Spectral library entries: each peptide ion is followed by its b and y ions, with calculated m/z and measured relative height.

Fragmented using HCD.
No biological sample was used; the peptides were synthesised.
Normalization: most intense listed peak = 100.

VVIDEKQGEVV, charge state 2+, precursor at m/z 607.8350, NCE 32
{118.0863, 13} [y1]
{199.1441, 100} [b2]
{217.1547, 20} [y2]
{312.2282, 4} [b3]
{427.2551, 3} [b4]
{499.7613, 3} [b9^2+]
{508.7666, 2} [y9^2+]
{531.2773, 6} [y5]
{556.2977, 3} [b5]
{659.3723, 10} [y6]
{684.3926, 1} [b6]
{788.4149, 17} [y7]
{812.4512, 3} [b7]
{869.4727, 2} [b8]
{903.4418, 33} [y8]
{998.5153, 23} [b9]
{1016.5259, 47} [y9]
{1097.5837, 2} [b10]
{1115.5942, 4} [y10]

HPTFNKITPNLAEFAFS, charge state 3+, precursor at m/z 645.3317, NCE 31
{106.0499, 27} [y1]
{235.1190, 74} [b2]
{253.1183, 100} [y2]
{324.1554, 2} [y3]
{336.1666, 2} [b3]
{419.7321, 2} [b7^2+]
{470.2560, 4} [b8^2+]
{471.2238, 1} [y4]
{483.2350, 2} [b4]
{575.8038, 9} [b10^2+]
{597.2780, 5} [b5]
{632.3458, 17} [b11^2+]
{667.8644, 25} [b12^2+]
{669.3586, 2} [y12^2+]
{725.3729, 4} [b6]
{732.3857, 95} [b13^2+]
{805.9199, 47} [b14^2+]
{838.4570, 4} [b7]
{841.4385, 31} [b15^2+]
{939.5047, 8} [b8]
{1150.6003, 2} [b10]
{1463.7642, 1} [b13]

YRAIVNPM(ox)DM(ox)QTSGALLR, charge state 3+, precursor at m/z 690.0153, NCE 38
{175.1190, 21} [y1]
{288.2030, 5} [y2]
{320.1717, 7} [b2]
{359.2057, 2} [b6^2+]
{391.2088, 5} [b3]
{401.2871, 5} [y3]
{407.7321, 1} [b7^2+]
{472.3242, 4} [y4]
{504.2929, 14} [b4]
{529.3456, 15} [y5]
{603.3613, 19} [b5]
{616.3777, 29} [y6]
{676.3209, 2} [y12^2+]
{717.4042, 100} [b6]
{814.4570, 1} [b7]
{845.4839, 15} [y8]
{961.4924, 2} [b8]
{992.5193, 2} [y9]
{1076.5193, 3} [b9]
{1107.5463, 4} [y10]

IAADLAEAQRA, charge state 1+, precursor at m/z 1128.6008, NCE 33
{185.1284, 6} [b2]
{246.1561, 5} [y2]
{256.1656, 3} [b3]
{371.1925, 25} [b4]
{374.2146, 9} [y3]
{445.2518, 30} [y4]
{484.2766, 7} [b5]
{555.3137, 6} [b6]
{574.2944, 4} [y5]
{645.3315, 5} [y6]
{684.3563, 8} [b7]
{755.3934, 4} [b8]
{758.4155, 100} [y7]
{873.4424, 5} [y8]
{883.4520, 2} [b9]
{944.4796, 2} [y9]
{1015.5167, 2} [y10]
{1039.5531, 10} [b10]